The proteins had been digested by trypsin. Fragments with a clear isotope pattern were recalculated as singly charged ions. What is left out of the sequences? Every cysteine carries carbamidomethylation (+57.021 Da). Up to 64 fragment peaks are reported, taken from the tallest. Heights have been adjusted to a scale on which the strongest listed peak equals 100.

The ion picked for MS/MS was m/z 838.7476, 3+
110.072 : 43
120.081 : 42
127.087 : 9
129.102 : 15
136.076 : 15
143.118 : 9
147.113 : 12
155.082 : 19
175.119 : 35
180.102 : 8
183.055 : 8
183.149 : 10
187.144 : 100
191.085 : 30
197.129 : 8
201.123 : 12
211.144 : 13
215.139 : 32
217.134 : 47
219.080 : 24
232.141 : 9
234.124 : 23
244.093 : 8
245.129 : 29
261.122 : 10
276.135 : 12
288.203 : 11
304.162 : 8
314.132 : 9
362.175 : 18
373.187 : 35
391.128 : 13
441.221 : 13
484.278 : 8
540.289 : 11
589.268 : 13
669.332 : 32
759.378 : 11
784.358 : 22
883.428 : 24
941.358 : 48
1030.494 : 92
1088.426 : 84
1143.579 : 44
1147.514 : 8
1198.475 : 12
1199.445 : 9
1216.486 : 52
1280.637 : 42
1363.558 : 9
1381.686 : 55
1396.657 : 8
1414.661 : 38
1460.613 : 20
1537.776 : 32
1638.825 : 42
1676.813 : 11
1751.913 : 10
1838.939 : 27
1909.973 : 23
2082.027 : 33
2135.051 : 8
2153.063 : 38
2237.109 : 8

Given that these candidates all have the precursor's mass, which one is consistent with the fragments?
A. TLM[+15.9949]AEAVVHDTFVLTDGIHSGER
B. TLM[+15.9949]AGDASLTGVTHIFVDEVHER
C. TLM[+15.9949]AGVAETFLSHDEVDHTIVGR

B. Counting the matched b and y ions gives 6 for A, 20 for B and 6 for C.

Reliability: confident
Assigned peaks:
m/z 110.07: imm. H
m/z 120.08: imm. F
m/z 175.12: y1
m/z 187.14: a2
m/z 191.09: internal M[+15.9949]A-CO
m/z 197.13: b2-H2O
m/z 201.12: internal SL
m/z 215.14: b2
m/z 219.08: internal M[+15.9949]A
m/z 244.09: internal AGD
m/z 304.16: y2
m/z 362.18: b3
m/z 391.13: internal M[+15.9949]AGD
m/z 441.22: y3
m/z 540.29: y4
m/z 669.33: y5
m/z 784.36: y6
m/z 883.43: y7
m/z 1030.49: y8
m/z 1143.58: y9
m/z 1280.64: y10
m/z 1381.69: y11
m/z 1537.78: y13
m/z 1638.83: y14
m/z 1751.91: y15
m/z 1838.94: y16
m/z 1909.97: y17
m/z 2082.03: y19
m/z 2135.05: y20-H2O
m/z 2153.06: y20